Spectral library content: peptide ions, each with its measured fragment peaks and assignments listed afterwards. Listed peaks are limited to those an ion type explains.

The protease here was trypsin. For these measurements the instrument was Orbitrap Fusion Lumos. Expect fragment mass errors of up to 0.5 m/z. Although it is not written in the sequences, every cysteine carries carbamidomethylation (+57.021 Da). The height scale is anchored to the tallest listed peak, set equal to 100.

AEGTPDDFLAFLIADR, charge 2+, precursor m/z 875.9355
173.1	3	a2
175.2	4	y1
201.2	7	b2
258.1	5	b3
272.2	4	y2-H2O
331.3	3	a4
341.2	2	b4-H2O
344.2	2	y3-NH3
359.2	3	b4
361.2	5	y3
474.3	8	y4
587.4	9	y5
588.3	4	y5 M+1
697.2	8	y12++
734.4	15	y6
747.5	2	y13++
805.5	26	y7
918.6	20	y8
919.5	3	y8 M+1
1065.6	22	y9
1180.7	13	y10
1295.7	13	y11
1374.7	2	y12-H2O
1392.8	100	y12
1550.9	9	y14
How sure: 0.99

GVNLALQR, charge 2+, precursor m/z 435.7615
157.1	11	b2
175.1	5	y1
271.1	17	b3
286.2	4	y2-NH3
303.2	6	y2
356.2	4	a4
384.3	2	b4
399.3	3	y3-NH3
400.4	1	y3-NH3 M+1
416.3	29	y3
426.9	6	precursor-H2O++
455.3	1	b5
470.4	4	y4-NH3
487.3	76	y4
600.4	35	y5
697.4	22	y6-NH3
714.5	100	y6
How sure: 0.99

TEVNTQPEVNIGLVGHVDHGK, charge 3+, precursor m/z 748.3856
203.2	6	a2
231.2	18	b2
330.3	5	b3
341.3	6	y3
444.3	4	b4
456.3	4	y4
527.4	5	b5-H2O
545.3	5	b5
555.4	4	y5
623.6	4	y12++
655.4	7	b6-H2O
673.3	12	y13++ or b6
692.5	6	y6
731.4	4	y7-H2O
737.5	5	y14++
786.2	100	y15++
841.7	27	y16-NH3++
848.6	15	y8
900.8	14	y17++
948.8	10	y18-H2O++
957.8	17	y18++
961.6	7	y9
1007.3	12	y19++
1018.6	43	y10
1131.7	11	y11
1245.7	19	y12
1344.8	8	y13
1570.9	29	y15
How sure: 0.99

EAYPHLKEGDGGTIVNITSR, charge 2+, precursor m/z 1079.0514
201.1	2	b2
363.3	4	y3
476.4	7	y4
570.4	5	a5
580.3	9	b5-H2O
590.4	7	y5
598.4	16	b5
683.5	13	a6
689.5	5	y6
693.4	5	b6-H2O
711.4	16	b6
724.2	4	y14++
780.7	9	y15++
802.6	3	y7
821.5	3	b7-H2O
839.7	9	b7
849.3	17	y16++
897.8	100	y17++
903.6	3	y8
940.6	2	a8
950.6	7	b8-H2O
960.7	5	y9
968.6	8	b8
1017.7	54	y10
1025.6	2	b9
1070.4	86	precursor-H2O++
1122.6	6	b10-H2O
1132.7	9	y11
1140.6	12	b10
1171.7	2	y12-H2O
1189.7	52	y12
1300.8	9	y13-H2O
1318.7	69	y13
1355.7	2	b13
1428.8	7	y14-H2O
1446.8	97	y14
1468.7	2	b14
1541.9	5	y15-H2O
1559.9	49	y15
1567.8	5	b15
1681.8	3	b16
1696.9	19	y16
1794.0	15	y17
How sure: 0.99